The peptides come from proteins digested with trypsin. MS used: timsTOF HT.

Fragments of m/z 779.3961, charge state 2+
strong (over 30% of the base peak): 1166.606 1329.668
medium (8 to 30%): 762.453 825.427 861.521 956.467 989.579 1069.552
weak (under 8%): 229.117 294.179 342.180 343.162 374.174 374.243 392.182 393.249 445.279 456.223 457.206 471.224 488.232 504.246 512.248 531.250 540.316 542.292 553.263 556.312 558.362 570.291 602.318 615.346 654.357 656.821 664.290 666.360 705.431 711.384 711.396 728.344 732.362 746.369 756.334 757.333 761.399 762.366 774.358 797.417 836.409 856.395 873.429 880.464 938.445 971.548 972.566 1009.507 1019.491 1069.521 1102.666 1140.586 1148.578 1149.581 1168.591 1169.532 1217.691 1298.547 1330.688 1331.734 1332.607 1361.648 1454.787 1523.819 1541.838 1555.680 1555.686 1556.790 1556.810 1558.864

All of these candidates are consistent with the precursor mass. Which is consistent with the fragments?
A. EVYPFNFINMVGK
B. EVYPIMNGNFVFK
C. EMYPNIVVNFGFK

B
b and y ions matched to peaks: 5 for A, 13 for B and 2 for C.

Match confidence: 99%
Fragment assignments: 229.12 b2, 294.18 y2, 374.17 b3-H2O, 392.18 b3, 393.25 y3, 471.22 b4-H2O, 540.32 y4, 602.32 b5, 654.36 y5, 656.82 y11-NH3++, 711.38 y6, 825.43 y7, 956.47 y8, 1069.55 y9, 1149.58 y10-NH3, 1166.61 y10, 1329.67 y11
Probably co-isolated: NLNDIQVGFIALNK (2+), giving 342.18 b3, 374.24 y3, 445.28 y4, 457.21 b4, 558.36 y5, 570.29 b5, 705.43 y6, 762.45 y7, 797.42 b7, 861.52 y8, 989.58 y9, 1102.67 y10, 1217.69 y11, 1331.73 y12